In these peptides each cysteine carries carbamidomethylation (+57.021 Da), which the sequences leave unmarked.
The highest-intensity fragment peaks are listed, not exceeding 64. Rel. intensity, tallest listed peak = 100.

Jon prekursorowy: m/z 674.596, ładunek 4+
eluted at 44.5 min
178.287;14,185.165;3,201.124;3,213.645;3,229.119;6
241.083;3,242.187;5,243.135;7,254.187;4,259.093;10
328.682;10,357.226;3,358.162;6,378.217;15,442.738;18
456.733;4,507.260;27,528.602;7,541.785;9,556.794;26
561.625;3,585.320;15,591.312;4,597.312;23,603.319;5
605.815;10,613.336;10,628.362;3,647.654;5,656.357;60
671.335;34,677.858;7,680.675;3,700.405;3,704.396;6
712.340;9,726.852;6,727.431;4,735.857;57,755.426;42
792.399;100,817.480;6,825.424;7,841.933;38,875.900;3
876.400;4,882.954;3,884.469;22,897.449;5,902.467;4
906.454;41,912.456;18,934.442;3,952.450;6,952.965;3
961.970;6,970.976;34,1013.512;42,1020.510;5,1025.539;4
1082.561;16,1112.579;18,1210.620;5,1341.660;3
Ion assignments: y14++ 792.399; b6 656.357; y13++ 735.857; b7 755.426; b9 1013.512; y16++ 906.454; y15++ 841.933; y12++ 671.335; y17++ 970.976; b9++ 507.260; b10++ 556.794; y5 597.312; b8 884.469; y8 912.456; b8++ 442.738; b10 1112.579; y10 1082.561; b7++ 378.217; b5 585.320; EE internal 259.093; b11++ 613.336; y11++ 605.815; b6++ 328.682; y10++ 541.785; y6 712.340; y14+++ 528.602; y7 825.424; IE internal 243.135; b12++ 677.858; VEE internal 358.162; y17-H2O++ 961.970; y13-H2O++ 726.852; VE internal 229.119; y18++ 1020.510; y17+++ 647.654; y16-H2O++ 897.449; y11 1210.620; a7 727.431; y9 1025.539; y8++ 456.733; y18+++ 680.675; y15+++ 561.625; IS internal 201.124; EE-H2O internal 241.083; b3 357.226; y12 1341.660; a6 628.362
Putative IDs:
1. RISPMAVEEVIEMQGLSLDPTSHR | 99%
PTMs: none
Formula: C114H191N33O38S2
Theoretical neutral mass: 2694.3469 Da
Explained intensity: 91%
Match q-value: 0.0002
Species: Escherichia coli
Precursor neutral mass: 2694.355 Da
Order taken from the database: R1-S3, P4-M5, P20-R24

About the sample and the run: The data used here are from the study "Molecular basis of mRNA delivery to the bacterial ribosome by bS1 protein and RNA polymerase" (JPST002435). Origin (species): Escherichia coli. Recorded for this sample: fraction: peptide SEC fraction 6. Digestion: trypsin. Instrument = Orbitrap Fusion Lumos; fragmentation = HCD.